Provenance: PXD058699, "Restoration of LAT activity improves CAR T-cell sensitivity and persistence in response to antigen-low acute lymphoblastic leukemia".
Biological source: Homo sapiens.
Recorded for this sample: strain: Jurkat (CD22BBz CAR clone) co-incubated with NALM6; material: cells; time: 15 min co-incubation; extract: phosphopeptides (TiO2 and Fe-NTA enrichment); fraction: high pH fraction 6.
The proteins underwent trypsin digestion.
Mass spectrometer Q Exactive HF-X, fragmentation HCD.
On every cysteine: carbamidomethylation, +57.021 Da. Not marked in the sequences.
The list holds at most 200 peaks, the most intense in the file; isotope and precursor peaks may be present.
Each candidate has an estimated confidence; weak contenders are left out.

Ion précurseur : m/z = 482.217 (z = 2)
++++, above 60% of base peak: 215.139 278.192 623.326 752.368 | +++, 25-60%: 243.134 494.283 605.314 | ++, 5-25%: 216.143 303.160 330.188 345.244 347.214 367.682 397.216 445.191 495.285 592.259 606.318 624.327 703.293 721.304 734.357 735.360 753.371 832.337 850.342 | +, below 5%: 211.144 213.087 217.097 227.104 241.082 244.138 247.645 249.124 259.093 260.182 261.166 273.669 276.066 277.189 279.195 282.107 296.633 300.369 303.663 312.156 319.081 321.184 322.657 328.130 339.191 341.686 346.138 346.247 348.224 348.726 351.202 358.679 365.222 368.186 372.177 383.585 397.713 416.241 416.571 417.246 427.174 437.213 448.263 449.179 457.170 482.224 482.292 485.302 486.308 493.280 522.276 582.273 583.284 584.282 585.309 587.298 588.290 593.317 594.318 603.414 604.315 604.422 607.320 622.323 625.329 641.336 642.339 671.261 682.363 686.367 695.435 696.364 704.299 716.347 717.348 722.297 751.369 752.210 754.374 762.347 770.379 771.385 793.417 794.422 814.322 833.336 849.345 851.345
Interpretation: LEEFS[+79.9663]PR[+6.0201]
Conf.: secure
PTMs: phosphorylation on S5 and a heavy SILAC label on R7; Chemical formula: C33[13C]6H61N10O16P; Monoisotopic mass: 962.4206 Da; Bond coverage: 5 of 6; Observed mass: 962.419 Da; Order taken from the database: P6-R7
Peak assignments: 278.192 y2 | 445.191 y3 | 592.259 y4 | 296.633 y4++ | 721.304 y5 | 850.342 y6 | 243.134 b2 | 372.177 b3 | 260.182 y2-H2O | 261.166 y2-NH3 | 347.214 y3-H3PO4 | 494.283 y4-H3PO4 | 247.645 y4-H3PO4++ | 623.326 y5-H3PO4 | 703.293 y5-H2O | 752.368 y6-H3PO4 | 832.337 y6-H2O | 215.139 a2 | 241.082 EE-H2O internal | 259.093 EE internal | 216.143 a2 iso1 | 244.138 b2 iso1 | 279.195 y2 iso1 | 495.285 y4-H3PO4 iso1 | 624.327 y5-H3PO4 iso1 | 625.329 y5-H3PO4 iso2 | 704.299 y5-H2O iso1 | 753.371 y6-H3PO4 iso1 | 754.374 y6-H3PO4 iso2 | 833.336 y6-H2O iso1 | 851.345 y6 iso1